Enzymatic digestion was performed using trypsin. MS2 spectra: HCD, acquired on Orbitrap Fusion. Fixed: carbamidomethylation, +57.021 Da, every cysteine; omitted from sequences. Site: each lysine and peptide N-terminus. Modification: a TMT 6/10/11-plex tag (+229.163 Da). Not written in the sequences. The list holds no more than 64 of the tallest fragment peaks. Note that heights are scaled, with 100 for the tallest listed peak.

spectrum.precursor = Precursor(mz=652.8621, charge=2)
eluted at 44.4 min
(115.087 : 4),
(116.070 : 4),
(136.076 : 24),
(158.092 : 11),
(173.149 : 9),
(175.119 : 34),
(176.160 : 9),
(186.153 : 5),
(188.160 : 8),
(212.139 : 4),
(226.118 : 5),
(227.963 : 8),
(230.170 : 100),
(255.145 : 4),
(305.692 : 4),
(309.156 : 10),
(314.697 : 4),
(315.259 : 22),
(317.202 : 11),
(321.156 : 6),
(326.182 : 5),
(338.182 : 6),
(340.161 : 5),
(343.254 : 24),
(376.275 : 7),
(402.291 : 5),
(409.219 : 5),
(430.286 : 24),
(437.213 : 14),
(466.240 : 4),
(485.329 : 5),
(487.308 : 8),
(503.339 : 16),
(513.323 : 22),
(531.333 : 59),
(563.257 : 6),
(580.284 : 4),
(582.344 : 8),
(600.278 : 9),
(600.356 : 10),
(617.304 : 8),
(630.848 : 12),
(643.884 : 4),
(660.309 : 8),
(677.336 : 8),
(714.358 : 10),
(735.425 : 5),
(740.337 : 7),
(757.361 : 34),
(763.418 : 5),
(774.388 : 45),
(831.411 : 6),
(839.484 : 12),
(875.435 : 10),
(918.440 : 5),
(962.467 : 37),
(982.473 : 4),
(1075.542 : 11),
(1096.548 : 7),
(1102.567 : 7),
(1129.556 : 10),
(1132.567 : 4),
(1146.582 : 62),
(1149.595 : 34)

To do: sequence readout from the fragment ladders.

The precursor ion (m/z 652.8621, charge 2+) has a neutral mass of 1303.710 Da.

In the y series, reading runs from the C-terminus and begins at water plus a proton (19.018):
y1 175.119: +156.101 = R
y2 338.182: +163.063 = Y
y3 466.240: +128.058 = Q
y4 580.284: +114.044 = N
y5 677.336: +97.052 = P
y6 774.388: +97.052 = P
y7 875.435: +101.047 = T
y8 962.467: +87.032 = S
Gap from the last y ion to MH+: 342.25 = L/I with the terminal +229.16

b series read N-terminus first; origin at a proton (1.007):
b1 343.254: +342.247 = L/I with the terminal +229.16
b2 430.286: +87.032 = S
b3 531.333: +101.047 = T
b(n) 839.484: +308.151 = a gap, not read here
Step from the last b ion to MH+ less water: 447.22 = a gap, not read here

matched_peptide = LSTPPNQYR; calculated_mass = 1303.709 Da. The steps do not tell L from I, so the letters chosen there are not shown by the ladders.

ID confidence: 99%
Interpreted peaks: 175.12 = y(1) | 338.18 = y(2) | 466.24 = y(3) | 580.28 = y(4) | 677.34 = y(5) | 774.39 = y(6) | 875.44 = y(7) | 962.47 = y(8) | 343.25 = b(1) | 430.29 = b(2) | 531.33 = b(3) | 839.48 = b(6) | 158.09 = y(1)-NH3 | 321.16 = y(2)-NH3 | 563.26 = y(4)-NH3 | 660.31 = y(5)-NH3 | 757.36 = y(6)-NH3 | 513.32 = b(3)-H2O | 315.26 = a(1) | 402.29 = a(2) | 503.34 = a(3) | 309.16 = int. PPN | 340.16 = int. PNQ | 437.21 = int. PPNQ | 600.28 = int. PPNQY | 136.08 = imm(Y) | 230.17 = cleaved tag